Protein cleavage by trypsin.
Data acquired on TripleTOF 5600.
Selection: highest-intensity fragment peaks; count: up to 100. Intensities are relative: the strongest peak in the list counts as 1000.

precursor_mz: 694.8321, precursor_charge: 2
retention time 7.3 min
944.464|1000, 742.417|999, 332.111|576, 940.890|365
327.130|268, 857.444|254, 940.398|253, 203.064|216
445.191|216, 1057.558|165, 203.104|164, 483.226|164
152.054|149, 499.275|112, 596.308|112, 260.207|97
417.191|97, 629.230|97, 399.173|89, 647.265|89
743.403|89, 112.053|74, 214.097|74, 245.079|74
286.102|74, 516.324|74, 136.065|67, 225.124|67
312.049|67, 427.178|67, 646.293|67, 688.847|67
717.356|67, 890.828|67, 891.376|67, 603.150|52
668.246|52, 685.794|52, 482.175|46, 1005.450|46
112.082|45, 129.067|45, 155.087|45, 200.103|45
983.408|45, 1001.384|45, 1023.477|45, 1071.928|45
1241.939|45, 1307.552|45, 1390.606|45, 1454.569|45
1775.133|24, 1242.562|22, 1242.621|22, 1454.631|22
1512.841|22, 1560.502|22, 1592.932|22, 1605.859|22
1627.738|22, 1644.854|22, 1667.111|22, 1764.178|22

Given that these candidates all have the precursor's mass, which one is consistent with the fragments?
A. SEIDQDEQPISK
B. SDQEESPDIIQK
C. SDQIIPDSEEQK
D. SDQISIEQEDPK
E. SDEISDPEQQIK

E.

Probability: 99%
Fragment annotation:
203.064	b2
245.079	int DE
332.111	b3
427.178	b4-18
445.191	b4
483.226	int PEQQ
516.324	y4
596.308	int PEQQI
629.230	b6-18
647.265	b6
742.417	y6
857.444	y7
944.464	y8
983.408	b9-18
1057.558	y9
1242.562	b11